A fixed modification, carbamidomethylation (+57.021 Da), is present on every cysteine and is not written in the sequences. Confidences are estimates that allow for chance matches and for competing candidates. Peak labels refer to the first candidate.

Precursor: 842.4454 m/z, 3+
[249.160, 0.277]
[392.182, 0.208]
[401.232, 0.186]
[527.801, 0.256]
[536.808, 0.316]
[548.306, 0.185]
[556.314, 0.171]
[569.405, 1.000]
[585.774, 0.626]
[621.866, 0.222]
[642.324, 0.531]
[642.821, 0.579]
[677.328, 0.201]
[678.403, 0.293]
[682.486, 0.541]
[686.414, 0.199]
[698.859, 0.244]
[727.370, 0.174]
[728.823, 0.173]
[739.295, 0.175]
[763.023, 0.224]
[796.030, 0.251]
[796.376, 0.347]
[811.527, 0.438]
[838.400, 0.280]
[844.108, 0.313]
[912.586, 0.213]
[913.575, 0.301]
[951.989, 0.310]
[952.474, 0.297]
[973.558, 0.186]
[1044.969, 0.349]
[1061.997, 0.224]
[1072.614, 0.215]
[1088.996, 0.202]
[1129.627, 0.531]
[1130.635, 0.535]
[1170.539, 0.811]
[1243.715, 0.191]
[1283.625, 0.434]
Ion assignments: 569.405 = y5 | 682.486 = y6 | 811.527 = y7 | 912.586 = y8 | 1072.614 = y9 | 536.808 = y9^2 | 1129.627 = y10 | 621.866 = y11^2 | 678.403 = y12^2 | 1170.539 = b10 | 585.774 = b10^2 | 1283.625 = b11 | 642.324 = b11^2 | 698.859 = b12^2 | 727.370 = b13^2 | 527.801 = y9-H2O^2 | 556.314 = y10-H2O^2 | 249.160 = a2 | 642.821 = b11^2 M+1 | 1130.635 = y10 M+1
Plausible peptides:
- LYNEEHVEGVILGCTEIPLLVK (fairly high, 90%)
Formula: C114H185N27O35S; Calculated monoisotopic mass: 2524.3247 Da; Error: -4.1 ppm; Intensity explained: 64%; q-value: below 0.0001; Neutral mass: 2524.314 Da; Stretches of unproven order: L1-V10, P18-K22

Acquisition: The material is from Adineta vaga. Conditions of this sample: material: whole animal soluble protein extract. Proteolysis was carried out with trypsin. Acquisition was done on timsTOF Pro.